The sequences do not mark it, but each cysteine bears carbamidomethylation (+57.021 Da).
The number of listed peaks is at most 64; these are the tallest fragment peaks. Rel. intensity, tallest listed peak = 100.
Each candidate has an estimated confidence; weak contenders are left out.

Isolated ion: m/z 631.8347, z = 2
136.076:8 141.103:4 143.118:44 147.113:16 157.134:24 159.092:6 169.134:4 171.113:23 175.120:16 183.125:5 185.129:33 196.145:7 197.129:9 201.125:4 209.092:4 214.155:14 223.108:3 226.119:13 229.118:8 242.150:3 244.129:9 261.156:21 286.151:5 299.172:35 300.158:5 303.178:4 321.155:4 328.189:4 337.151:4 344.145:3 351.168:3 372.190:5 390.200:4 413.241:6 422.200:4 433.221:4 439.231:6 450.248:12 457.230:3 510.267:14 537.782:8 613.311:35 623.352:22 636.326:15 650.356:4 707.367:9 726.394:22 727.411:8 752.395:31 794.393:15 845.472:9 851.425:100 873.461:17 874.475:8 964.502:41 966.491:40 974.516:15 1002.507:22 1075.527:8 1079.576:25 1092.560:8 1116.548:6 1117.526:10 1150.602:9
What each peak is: y1 = 175.120, y2 = 303.178, y3 = 450.248, y4 = 636.326, y5 = 707.367, y6 = 794.393, y7 = 851.425, y8 = 964.502, y9 = 1092.560, b2 = 171.113, b3 = 299.172, y2-NH3 = 286.151, y3-NH3 = 433.221, y9-NH3 = 1075.527, y9-H2O^2 = 537.782, a2 = 143.118, imm(W) = 159.092
Likeliest peptide: GIQIGSAWFQR [0.99]
PTMs: none
Error: -1.5 ppm
Bonds covered: 9 of 10
From protein: Uncharacterized protein (101738183, A0A8R1WL46)
Organism: Bombyx mori
Order taken from the database: G1-I2
Probable co-eluting peptide: LALDVEIATYR (2+), giving b2 = 185.129, b4 = 413.241, y3 = 439.231, y4 = 510.267, y5 = 623.352, y6 = 752.395, y8 = 966.491, y9 = 1079.576

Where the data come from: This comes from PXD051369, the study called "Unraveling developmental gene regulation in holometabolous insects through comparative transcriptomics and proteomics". The sample was taken from Bombyx mori. Experimental condition: material: whole animal; time: egg, freshly laid (white); stage: egg. Digest: trypsin. For these measurements the instrument was Orbitrap Exploris 480 and fragmentation was done by HCD.